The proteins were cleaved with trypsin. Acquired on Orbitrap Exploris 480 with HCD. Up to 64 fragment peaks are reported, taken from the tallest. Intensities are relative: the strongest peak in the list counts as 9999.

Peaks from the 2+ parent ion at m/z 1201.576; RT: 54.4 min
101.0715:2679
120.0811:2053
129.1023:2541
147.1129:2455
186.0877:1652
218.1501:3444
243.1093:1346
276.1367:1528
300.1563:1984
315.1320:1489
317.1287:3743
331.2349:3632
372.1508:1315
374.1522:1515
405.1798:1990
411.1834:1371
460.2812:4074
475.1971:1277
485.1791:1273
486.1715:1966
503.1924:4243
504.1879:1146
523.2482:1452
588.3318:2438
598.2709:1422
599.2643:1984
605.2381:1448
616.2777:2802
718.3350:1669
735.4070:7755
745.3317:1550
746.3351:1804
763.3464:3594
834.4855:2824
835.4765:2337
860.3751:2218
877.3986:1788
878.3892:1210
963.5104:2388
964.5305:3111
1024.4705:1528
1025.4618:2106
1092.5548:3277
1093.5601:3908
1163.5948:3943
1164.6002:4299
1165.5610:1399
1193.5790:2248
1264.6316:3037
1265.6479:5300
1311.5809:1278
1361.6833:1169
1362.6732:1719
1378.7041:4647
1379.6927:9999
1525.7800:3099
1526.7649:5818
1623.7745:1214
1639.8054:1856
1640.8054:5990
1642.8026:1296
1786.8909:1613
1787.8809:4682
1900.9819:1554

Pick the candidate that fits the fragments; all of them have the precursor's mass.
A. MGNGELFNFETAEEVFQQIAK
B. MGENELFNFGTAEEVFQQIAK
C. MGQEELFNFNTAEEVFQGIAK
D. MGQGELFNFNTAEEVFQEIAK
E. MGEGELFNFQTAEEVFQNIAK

The answer is MGQGELFNFNTAEEVFQEIAK, option D. Ion types: b and y; matched: 4 for A, 4 for B, 5 for C, 22 for D and 3 for E.

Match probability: 99%
Ion assignments: 101.0715 = imm(Q); 120.0811 = imm(F); 129.1023 = y1-H2O; 147.1129 = y1; 186.0877 = internal GQ; 218.1501 = y2; 243.1093 = internal GQG; 276.1367 = internal FQ; 300.1563 = internal GEL; 315.1320 = internal QGE; 317.1287 = b3; 331.2349 = y3; 372.1508 = internal GQGE; 374.1522 = b4; 405.1798 = internal FQE; 460.2812 = y4; 475.1971 = a5; 485.1791 = b5-H2O; 486.1715 = b5-NH3; 503.1924 = b5; 588.3318 = y5; 598.2709 = b6-H2O; 616.2777 = b6; 735.4070 = y6; 745.3317 = b7-H2O; 763.3464 = b7; 834.4855 = y7; 860.3751 = b8-NH3; 877.3986 = b8; 963.5104 = y8; 1024.4705 = b9; 1092.5548 = y9; 1093.5601 = y9 isotope; 1163.5948 = y10; 1164.6002 = y10 isotope; 1264.6316 = y11; 1361.6833 = y12-NH3; 1378.7041 = y12; 1525.7800 = y13; 1639.8054 = y14; 1786.8909 = y15